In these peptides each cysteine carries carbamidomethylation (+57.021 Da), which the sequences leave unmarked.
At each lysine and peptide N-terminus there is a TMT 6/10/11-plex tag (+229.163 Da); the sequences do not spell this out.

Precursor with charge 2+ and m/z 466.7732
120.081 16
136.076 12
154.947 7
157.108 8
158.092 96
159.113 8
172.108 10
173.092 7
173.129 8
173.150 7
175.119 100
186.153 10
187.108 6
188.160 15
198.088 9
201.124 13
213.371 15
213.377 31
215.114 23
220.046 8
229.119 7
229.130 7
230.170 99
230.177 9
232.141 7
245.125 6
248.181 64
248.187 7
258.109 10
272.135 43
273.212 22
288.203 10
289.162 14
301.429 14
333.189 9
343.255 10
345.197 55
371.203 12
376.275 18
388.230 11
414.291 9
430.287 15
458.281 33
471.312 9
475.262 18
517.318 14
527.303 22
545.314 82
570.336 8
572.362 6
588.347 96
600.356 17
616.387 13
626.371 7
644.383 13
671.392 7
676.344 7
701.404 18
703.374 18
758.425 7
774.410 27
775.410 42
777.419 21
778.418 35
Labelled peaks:
y1 175.119
y2 232.141
y3 289.162
y4 388.230
y5 475.262
y6 588.347
b1 345.197
b2 458.281
b3 545.314
b4 644.383
b5 701.404
b6 758.425
y1-18 157.108
y1-17 158.092
y2-17 215.114
y3-17 272.135
y4-17 371.203
y5-18^2+ 229.130
y6-18 570.336
b3-18 527.303
b4-18 626.371
a2 430.287
a3 517.318
a4 616.387
internal SV-28 159.113
internal IS-28 173.129
internal SV 187.108
internal IS 201.124
whole tag 230.170
First choice: DISVGGR
P(correct): 99%
Modifications: only the fixed ones
Theoretical neutral mass: 931.5290 Da
Intensity explained: 62%
Bond coverage: 6 of 6
Source protein: Laminin subunit alpha-3 (Lama3, Q61789)
Residues: 289-295
Organism: Mus musculus
Observed mass: 931.532 Da
Residues whose order the peaks leave open: none

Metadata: Sample from Mus musculus. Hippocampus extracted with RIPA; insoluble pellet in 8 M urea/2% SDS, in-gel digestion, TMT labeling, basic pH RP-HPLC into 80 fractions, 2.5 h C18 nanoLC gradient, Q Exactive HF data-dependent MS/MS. The sample: run type: fraction series; material: hippocampus; time: 12 months of age; extract: RIPA-insoluble fraction (8 M urea, 2% SDS); tmt mix: wild type and N40K transgenic; fraction: 33. The peptides result from digestion with trypsin. MS2 spectra: HCD, acquired on Q Exactive HF.